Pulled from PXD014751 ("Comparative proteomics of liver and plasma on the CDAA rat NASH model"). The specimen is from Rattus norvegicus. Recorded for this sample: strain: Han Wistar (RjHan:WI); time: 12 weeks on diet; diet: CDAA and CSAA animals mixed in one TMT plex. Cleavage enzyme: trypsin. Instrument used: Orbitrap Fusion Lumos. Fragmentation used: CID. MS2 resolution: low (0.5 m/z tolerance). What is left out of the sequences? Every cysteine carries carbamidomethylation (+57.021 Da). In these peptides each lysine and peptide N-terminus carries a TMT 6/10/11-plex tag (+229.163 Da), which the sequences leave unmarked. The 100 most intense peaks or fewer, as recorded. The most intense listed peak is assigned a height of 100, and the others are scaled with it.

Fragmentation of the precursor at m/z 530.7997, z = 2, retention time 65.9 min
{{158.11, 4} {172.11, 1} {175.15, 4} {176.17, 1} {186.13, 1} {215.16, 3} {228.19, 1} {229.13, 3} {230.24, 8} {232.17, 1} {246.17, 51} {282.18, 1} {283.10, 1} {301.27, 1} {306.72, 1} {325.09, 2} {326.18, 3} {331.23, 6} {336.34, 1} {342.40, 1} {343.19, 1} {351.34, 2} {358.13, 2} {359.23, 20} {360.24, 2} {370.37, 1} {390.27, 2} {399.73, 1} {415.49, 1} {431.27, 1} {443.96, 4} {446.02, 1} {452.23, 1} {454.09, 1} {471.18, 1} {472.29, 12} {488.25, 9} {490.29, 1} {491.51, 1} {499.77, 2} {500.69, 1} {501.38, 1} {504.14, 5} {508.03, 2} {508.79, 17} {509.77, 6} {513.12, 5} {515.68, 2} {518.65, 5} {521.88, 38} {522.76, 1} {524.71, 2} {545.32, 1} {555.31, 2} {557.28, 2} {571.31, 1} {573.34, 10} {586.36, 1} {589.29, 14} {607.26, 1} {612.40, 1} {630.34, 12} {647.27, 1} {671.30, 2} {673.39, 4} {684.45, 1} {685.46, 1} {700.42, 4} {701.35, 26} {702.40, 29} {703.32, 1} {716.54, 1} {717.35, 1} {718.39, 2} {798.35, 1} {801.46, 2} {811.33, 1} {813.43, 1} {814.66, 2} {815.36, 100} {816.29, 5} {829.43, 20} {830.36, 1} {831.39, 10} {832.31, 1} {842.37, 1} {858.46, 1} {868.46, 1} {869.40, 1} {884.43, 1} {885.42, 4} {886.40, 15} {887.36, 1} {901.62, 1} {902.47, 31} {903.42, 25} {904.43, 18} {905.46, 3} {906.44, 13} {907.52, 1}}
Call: ELTGAQGR [0.99]
Mods: only the fixed ones; Calculated monoisotopic mass: 1059.5876 Da; Precursor error: -2.6 ppm; Explained intensity: 37%; Bonds covered: 7 of 7; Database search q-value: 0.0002; Precursor neutral mass: 1059.585 Da
Assigned peaks:
| m/z | ion |
|---|---|
| 175.15 | y1 |
| 488.25 | y5 |
| 589.29 | y6 |
| 702.40 | y7 |
| 359.23 | b1 |
| 472.29 | b2 |
| 573.34 | b3 |
| 630.34 | b4 |
| 701.35 | b5 |
| 829.43 | b6 |
| 886.40 | b7 |
| 158.11 | y1-NH3 |
| 215.16 | y2-NH3 |
| 331.23 | a1 |
| 673.39 | a5 |
| 801.46 | a6 |
| 521.88 | precursor-H2O²⁺ |
| 703.32 | y7+i |
| 830.36 | b6+i |
| 887.36 | b7+i |